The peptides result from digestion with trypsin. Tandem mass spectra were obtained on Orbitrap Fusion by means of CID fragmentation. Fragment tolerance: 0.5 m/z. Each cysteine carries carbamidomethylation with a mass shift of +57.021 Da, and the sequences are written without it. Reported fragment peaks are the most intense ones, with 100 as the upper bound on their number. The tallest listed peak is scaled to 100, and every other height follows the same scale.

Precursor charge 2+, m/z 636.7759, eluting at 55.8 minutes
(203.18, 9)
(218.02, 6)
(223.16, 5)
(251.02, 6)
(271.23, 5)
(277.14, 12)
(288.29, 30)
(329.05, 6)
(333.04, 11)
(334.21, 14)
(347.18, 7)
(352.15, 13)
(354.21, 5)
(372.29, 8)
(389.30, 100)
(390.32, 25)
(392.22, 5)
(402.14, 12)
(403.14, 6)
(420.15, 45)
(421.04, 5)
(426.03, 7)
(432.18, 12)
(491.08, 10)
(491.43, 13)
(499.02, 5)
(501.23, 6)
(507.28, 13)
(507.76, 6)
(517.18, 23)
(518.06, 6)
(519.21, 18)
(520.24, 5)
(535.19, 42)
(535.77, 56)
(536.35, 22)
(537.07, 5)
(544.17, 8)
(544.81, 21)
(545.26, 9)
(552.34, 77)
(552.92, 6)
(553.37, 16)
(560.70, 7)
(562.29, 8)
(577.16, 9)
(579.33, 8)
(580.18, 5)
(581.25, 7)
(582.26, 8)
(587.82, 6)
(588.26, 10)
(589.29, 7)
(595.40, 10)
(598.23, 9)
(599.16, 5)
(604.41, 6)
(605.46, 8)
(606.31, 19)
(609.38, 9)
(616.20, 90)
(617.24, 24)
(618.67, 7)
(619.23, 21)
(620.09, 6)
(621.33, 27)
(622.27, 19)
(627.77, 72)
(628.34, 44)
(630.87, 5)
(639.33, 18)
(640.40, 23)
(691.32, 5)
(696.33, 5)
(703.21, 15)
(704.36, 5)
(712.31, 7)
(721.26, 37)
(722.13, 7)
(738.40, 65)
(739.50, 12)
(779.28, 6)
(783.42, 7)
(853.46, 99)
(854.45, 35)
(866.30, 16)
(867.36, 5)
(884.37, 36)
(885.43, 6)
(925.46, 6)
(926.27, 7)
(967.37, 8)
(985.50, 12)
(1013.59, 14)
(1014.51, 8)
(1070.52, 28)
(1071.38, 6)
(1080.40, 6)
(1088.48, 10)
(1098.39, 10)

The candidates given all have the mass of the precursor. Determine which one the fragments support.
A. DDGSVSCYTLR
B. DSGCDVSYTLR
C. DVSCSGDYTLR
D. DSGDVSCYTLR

B, i.e. DSGCDVSYTLR. A count of matched b and y ions gives 9 for A, 18 for B, 10 for C and 14 for D.

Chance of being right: 0.99
Annotated peaks:
203.18  b_2
271.23  y_2-NH3
288.29  y_2
372.29  y_3-NH3
389.30  y_3
390.32  y_3 isotope
392.22  a_4
402.14  b_4-H2O
420.15  b_4
421.04  b_4 isotope
507.28  y_8^2
517.18  b_5-H2O
518.06  b_5-H2O isotope
535.19  b_5
535.77  y_9^2
552.34  y_4
579.33  y_10^2
616.20  b_6-H2O
617.24  b_6-H2O isotope
621.33  y_5-H2O
627.77  parent-H2O^2
639.33  y_5
703.21  b_7-H2O
704.36  b_7-H2O isotope
721.26  b_7
722.13  b_7 isotope
738.40  y_6
739.50  y_6 isotope
853.46  y_7
854.45  y_7 isotope
866.30  b_8-H2O
867.36  b_8-H2O isotope
884.37  b_8
885.43  b_8 isotope
967.37  b_9-H2O
985.50  b_9
1013.59  y_8
1014.51  y_8 isotope
1070.52  y_9
1071.38  y_9 isotope
1080.40  b_10-H2O
1098.39  b_10